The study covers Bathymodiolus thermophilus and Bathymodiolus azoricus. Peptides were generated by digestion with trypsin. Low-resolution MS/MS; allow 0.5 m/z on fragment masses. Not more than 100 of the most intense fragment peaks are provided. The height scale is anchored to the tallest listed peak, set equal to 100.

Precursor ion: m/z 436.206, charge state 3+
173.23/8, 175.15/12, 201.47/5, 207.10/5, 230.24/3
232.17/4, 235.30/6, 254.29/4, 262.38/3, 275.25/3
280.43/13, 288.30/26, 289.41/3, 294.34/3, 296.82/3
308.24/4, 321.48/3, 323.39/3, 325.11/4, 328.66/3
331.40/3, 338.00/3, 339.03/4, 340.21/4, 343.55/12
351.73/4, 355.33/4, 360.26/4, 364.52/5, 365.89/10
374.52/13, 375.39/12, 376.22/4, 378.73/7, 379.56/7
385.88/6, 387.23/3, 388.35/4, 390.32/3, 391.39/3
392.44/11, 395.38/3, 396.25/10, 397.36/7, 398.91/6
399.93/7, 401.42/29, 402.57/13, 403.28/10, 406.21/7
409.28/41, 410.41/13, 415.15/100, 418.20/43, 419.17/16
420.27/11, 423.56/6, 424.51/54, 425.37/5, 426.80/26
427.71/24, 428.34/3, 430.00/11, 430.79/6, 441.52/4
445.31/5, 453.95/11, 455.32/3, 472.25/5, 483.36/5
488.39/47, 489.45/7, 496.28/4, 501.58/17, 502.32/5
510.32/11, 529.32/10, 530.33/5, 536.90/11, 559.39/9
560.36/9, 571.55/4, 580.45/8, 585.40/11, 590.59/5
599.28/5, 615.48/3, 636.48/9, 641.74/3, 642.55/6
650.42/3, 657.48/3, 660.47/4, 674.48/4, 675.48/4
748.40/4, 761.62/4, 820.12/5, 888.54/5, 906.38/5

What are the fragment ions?
ion	m/z
y1	175.15
y5²⁺	280.43
y2	288.30
b7-H2O²⁺	365.89
b7²⁺	374.52
y3	401.42
y8²⁺	424.51
b9²⁺	453.95
y4	488.39
y4+i	489.45
b10²⁺	510.32
y10²⁺	536.90
y5	559.39
y6	674.48
b7	748.40
y7	761.62
b9	906.38

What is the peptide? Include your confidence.
M[Oxidation]SSHSSDASIIR
Estimated probability: 99%

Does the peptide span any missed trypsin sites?
There are none.

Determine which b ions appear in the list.
b7, b9 and b10.

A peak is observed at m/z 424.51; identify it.
m/z 424.51 is assigned as y8²⁺, that is, the last 8 residues (SSDASIIR), charge 2+.